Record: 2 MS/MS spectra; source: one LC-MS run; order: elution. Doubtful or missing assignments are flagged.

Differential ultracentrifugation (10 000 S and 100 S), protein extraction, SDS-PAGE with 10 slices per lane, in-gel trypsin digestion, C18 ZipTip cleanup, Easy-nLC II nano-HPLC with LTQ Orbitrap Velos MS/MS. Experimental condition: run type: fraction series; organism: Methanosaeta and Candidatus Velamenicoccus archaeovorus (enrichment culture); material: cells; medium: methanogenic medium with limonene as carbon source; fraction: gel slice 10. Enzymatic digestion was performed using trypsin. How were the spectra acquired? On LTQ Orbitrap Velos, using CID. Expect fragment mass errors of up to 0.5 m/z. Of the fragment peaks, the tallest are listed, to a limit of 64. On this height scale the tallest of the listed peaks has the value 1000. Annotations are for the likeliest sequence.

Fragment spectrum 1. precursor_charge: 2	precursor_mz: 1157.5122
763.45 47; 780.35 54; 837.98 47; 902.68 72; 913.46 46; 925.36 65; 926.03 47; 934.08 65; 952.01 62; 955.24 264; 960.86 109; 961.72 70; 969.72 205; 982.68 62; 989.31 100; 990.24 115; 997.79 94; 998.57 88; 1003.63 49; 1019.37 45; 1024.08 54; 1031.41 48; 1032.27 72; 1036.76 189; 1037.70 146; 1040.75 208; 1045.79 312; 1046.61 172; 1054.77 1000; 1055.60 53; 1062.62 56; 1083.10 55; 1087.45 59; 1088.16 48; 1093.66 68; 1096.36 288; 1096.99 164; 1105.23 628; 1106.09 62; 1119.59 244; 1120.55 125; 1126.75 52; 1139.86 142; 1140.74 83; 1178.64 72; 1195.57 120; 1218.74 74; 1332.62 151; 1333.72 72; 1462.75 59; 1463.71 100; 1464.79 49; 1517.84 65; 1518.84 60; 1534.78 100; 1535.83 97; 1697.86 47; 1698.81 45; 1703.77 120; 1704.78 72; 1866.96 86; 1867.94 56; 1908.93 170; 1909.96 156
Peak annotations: 1062.62 y10, 1119.59 y11, 1218.74 y12, 1332.62 y13, 1463.71 y14, 1534.78 y15, 1697.86 y16, 1908.93 y18, 955.24 y18(2+), 1036.76 y19(2+), 1093.66 y20(2+), 780.35 b7, 1096.36 b10, 1195.57 b11, 1703.77 b16, 1866.96 b17, 969.72 b18(2+), 1054.77 b20(2+), 1105.23 b21(2+), 763.45 b7-17, 1178.64 b11-17, 1045.79 b20-18(2+), 1120.55 y11 isotope, 1333.72 y13 isotope, 1464.79 y14 isotope, 1535.83 y15 isotope, 1698.81 y16 isotope, 1704.78 b16 isotope, 1867.94 b17 isotope, 1909.96 y18 isotope
Best hit: GANYPNYAMNVGHQGEYAGITS (confidence 0.99)
Chemical formula: C100H144N28O34S
Monoisotopic mass: 2313.0120 Da
Precursor mass error: -0.9 ppm
Explained intensity: 65%
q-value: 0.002
Order taken from the database: G1-A2, P5-N6, H13-E16, G19-I20

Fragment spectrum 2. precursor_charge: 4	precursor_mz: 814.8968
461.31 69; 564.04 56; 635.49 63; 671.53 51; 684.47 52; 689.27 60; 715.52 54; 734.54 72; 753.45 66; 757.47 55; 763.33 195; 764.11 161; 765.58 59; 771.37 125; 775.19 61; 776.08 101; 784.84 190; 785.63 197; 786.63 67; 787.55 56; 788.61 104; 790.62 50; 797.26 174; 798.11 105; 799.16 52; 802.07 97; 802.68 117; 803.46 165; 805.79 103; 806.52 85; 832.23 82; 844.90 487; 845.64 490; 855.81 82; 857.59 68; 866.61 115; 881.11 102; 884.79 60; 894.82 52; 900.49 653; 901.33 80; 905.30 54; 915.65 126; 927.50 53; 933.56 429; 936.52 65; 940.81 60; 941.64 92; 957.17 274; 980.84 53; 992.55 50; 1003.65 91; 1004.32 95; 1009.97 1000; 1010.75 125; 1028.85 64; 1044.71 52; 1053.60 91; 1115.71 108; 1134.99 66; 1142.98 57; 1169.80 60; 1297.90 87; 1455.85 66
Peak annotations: 1044.71 y9, 1297.90 y12, 844.90 y17(2+), 881.11 y25(3+), 900.49 y26(3+), 933.56 y27(3+), 957.17 y28(3+), 1009.97 y30(3+), 1455.85 b14, 784.84 b15(2+), 866.61 b16(2+), 857.59 b16-18(2+), 763.33 b8 or y16(2+), 832.23 y24(3+) or b9-18
Best hit: VMGTAVGFSFFSHSIYGGGGPGVFN[Deamidated]GNHVVTR (confidence 0.75) or VMGTAVGFSFFSHSIYGGGGPGVFNGN[Deamidated]HVVTR (confidence 0.10)